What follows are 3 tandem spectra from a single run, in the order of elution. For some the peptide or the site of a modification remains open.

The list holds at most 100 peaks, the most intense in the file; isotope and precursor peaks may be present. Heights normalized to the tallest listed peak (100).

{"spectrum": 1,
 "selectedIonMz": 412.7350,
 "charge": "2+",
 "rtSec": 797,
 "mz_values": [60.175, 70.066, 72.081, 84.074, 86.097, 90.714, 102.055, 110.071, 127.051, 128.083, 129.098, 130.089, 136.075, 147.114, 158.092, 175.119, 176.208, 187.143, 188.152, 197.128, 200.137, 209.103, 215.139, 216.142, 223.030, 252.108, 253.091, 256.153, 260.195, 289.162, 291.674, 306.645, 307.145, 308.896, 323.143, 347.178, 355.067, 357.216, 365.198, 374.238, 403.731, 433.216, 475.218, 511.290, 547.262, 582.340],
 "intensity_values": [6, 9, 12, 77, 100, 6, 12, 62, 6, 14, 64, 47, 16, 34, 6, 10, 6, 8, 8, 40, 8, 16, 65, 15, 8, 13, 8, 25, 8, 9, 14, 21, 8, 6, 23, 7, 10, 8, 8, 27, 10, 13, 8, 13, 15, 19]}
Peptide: ELAHNIK
Estimated confidence: probable
Alternatives: nothing close
Formula: C36H61N11O11
Mass error: +0.3 ppm
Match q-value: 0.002
From protein: 1,4-beta-N-acetylmuramidase, putative (lytC, A0A0H2ZNC0)
Order not fixed by the main ion series: E1-L2
Peak annotations: 86.097 [imm(L/I)]; 102.055 [a1]; 110.071 [imm(H)]; 130.089 [y1-NH3]; 147.114 [y1]; 209.103 [int AH]; 215.139 [a2]; 216.142 [a2 M+1]; 252.108 [int HN]; 256.153 [y4++]; 260.195 [y2]; 291.674 [y5++]; 357.216 [y3-NH3]; 374.238 [y3]; 403.731 [prec-H2O++]; 433.216 [b4-H2O]; 511.290 [y4]; 547.262 [b5-H2O]; 582.340 [y5]

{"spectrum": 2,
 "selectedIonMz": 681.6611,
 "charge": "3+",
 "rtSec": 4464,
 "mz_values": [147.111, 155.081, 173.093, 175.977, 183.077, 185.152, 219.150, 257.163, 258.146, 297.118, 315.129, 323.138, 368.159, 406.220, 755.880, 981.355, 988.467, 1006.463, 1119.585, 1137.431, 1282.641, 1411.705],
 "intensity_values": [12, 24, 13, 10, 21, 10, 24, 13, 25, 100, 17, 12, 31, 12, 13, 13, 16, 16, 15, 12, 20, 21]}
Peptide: EANAFVEYMTRPEVMQK
Estimated confidence: probable
Alternatives: nothing close
Formula: C89H139N23O28S2
Mass error: +0.7 ppm
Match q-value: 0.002
From protein: Sugar ABC transporter, sugar-binding protein (rafE, A0A0H2ZPT8)
Order not fixed by the main ion series: E1-N3, A4-F5, M9-V14, M15-Q16
Peak annotations: 147.111 [y1]; 173.093 [a2]; 183.077 [b2-H2O]; 257.163 [y2-H2O]; 258.146 [y2-NH3]; 297.118 [b3-H2O]; 315.129 [b3]; 368.159 [b4-H2O]; 406.220 [y3]; 755.880 [y12++]; 1119.585 [y9]; 1282.641 [y10]; 1411.705 [y11]

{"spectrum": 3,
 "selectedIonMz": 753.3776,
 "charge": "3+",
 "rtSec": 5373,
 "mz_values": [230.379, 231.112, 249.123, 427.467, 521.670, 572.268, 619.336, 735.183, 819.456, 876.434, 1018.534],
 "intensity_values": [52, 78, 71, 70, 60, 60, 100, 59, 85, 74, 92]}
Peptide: EFESGVTTFEIAQSISNSLAK
Estimated confidence: possible
Alternatives: nothing close
Peak annotations: 249.123 [a2]; 619.336 [y6]; 819.456 [y8]; 1018.534 [y10]

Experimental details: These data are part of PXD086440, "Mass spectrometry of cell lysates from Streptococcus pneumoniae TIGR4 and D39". Species listed for the study: Streptococcus pneumoniae TIGR4 and Streptococcus pneumoniae D39. Cell lysates of Streptococcus pneumoniae strains TIGR4, a TIGR4 prp deletion mutant and D39 were fractionated by size-exclusion chromatography to identify an unknown protease. Protein bands from SDS-PAGE of the collected fractions were excised and identified by LC-MS/MS. Sample details: strain: TIGR4; genotype: wild type; material: cell lysate; extract: size-exclusion fractions 4-5, >10 kDa, SDS-PAGE band. Digest: trypsin. Acquisition instrument: Q Exactive HF.